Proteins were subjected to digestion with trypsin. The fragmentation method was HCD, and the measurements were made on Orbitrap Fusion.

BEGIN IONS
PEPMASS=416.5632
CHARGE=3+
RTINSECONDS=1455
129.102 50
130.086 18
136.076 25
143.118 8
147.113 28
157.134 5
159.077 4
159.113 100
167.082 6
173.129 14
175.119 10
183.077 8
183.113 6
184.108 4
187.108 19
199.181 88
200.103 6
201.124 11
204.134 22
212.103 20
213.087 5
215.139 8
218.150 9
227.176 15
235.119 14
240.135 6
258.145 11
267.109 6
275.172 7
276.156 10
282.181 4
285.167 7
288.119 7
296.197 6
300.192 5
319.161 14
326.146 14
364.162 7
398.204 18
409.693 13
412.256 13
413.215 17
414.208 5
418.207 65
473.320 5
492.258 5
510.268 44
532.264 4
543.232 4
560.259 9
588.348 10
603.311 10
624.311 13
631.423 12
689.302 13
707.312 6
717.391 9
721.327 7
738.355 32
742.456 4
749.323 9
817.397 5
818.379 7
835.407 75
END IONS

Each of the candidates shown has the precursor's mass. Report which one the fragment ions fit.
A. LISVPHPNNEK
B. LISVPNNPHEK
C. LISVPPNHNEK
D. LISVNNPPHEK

LISVPNNPHEK, listed as B. Matching b and y ions: 6 for A, 9 for B, 6 for C and 7 for D.

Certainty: 0.99
Fragment ions: y1-H2O (129.102); y1-NH3 (130.086); y1 (147.113); internal-SV-CO (159.113); internal-IS-CO (173.129); internal-IS-H2O (183.113); internal-PN-CO (184.108); internal-SV (187.108); a2 (199.181); internal-IS (201.124); internal-PN (212.103); b2 (227.176); internal-PH (235.119); y2-H2O (258.145); internal-HE (267.109); y2 (276.156); internal-ISV-H2O (282.181); b3-H2O (296.197); internal-ISV (300.192); internal-PNN (326.146); internal-PHE (364.162); internal-SVPN (398.204); y7-NH3 2+ (409.693); y3 (413.215); y7 2+ (418.207); y4-H2O (492.258); y4 (510.268); internal-PNNPH (560.259); y5 (624.311); internal-PNNPHE (689.302); y6-NH3 (721.327); y6 (738.355); y7-H2O (817.397); y7-NH3 (818.379); y7 (835.407)